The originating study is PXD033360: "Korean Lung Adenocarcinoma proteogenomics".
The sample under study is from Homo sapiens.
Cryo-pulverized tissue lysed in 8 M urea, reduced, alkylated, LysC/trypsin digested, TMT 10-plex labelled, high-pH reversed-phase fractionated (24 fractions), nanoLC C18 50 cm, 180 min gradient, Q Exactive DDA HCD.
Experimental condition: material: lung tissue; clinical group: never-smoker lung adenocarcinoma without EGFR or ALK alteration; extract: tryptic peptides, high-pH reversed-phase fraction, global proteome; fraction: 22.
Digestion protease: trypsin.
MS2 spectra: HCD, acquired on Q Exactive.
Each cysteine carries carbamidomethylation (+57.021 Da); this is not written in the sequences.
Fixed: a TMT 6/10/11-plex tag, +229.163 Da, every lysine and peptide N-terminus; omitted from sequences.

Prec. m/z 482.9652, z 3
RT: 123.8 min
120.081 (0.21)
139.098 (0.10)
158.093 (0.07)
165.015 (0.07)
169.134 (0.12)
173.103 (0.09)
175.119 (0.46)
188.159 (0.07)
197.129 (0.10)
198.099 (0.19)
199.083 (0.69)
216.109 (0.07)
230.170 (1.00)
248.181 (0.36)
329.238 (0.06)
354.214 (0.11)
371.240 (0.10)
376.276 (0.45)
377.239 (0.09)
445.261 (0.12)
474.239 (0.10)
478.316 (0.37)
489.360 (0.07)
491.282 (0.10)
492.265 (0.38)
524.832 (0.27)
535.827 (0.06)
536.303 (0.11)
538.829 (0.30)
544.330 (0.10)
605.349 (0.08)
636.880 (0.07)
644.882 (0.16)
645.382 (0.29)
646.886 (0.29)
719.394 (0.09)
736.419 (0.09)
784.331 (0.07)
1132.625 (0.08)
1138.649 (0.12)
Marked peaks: 175.119 = y1 +R | 371.240 = y3 +PV | 478.316 = y6 2+ +LNK | 535.827 = y7 2+ +D | 377.239 = b1 +F | 492.265 = b2 +D | 605.349 = b3 +L | 719.394 = b4 +N | 538.829 = b5 2+ +K | 158.093 = y1-NH3 | 354.214 = y3-NH3 | 120.081 = immonium F | 230.170 = tag ion
Likeliest peptide: FDLNKPVR
Estimated confidence: firm, 99%
Modified residues: only the fixed ones
Molecular formula: C61[13C]8H113N15[15N]2O16
Theoretical neutral mass: 1445.8760 Da
Intensity explained: 43%
Cleavages seen: 6 of 7
Protein: Rabankyrin-5 (ANKFY1, Q9P2R3)
Position in protein: 1147-1154
Protein's organism: Homo sapiens